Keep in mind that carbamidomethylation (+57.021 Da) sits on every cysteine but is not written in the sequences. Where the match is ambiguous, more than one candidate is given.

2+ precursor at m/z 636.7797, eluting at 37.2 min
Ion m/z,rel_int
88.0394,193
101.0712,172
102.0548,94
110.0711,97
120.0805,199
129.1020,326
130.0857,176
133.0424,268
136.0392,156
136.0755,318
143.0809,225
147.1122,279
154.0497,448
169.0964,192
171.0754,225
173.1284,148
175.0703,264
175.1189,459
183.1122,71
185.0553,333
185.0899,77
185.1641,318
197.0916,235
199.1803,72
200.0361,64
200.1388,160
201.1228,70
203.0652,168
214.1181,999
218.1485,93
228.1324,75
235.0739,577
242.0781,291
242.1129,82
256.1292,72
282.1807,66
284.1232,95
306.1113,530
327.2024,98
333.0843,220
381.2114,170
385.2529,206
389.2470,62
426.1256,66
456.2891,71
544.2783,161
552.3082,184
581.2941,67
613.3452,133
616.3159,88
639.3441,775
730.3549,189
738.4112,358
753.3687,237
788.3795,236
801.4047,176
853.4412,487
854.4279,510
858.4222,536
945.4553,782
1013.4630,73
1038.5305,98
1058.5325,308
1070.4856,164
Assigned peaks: y1 +R (175.1189) | y3 +TL (389.2470) | y4 +Y (552.3082) | y5 +S (639.3441) | y6 +V (738.4112) | y7 +D (853.4412) | y8 +C (1013.4630) | y9 +G (1070.4856) | b2 +DS (203.0652) | b2-H2O (185.0553) | b3-H2O (242.0781) | a1 (88.0394) | a2 (175.0703) | internal GCD (333.0843) | C(cam) immonium (133.0424) | Y immonium (136.0755)
Likeliest peptide: DSGCDVSYTLR - almost certain
Molecular formula: C51H81N15O21S; Calculated mass: 1271.5452 Da; Mass error: -0.3 ppm; Intensity explained: 30%; Bond coverage: 8 of 10; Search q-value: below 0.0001; Protein: Acetohydroxy-acid reductoisomerase (PANT1444_LOCUS11805, A0A7S0ERF5); Protein's organism: Phaeocystis antarctica; Observed mass: 1271.545 Da; Stretches of unproven order: D1-S2, T9-L10

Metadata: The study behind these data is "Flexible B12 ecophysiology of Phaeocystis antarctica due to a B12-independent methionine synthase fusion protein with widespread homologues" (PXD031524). The biological material was derived from Phaeocystis antarctica. Digestion was done with trypsin. Source instrument: Q Exactive.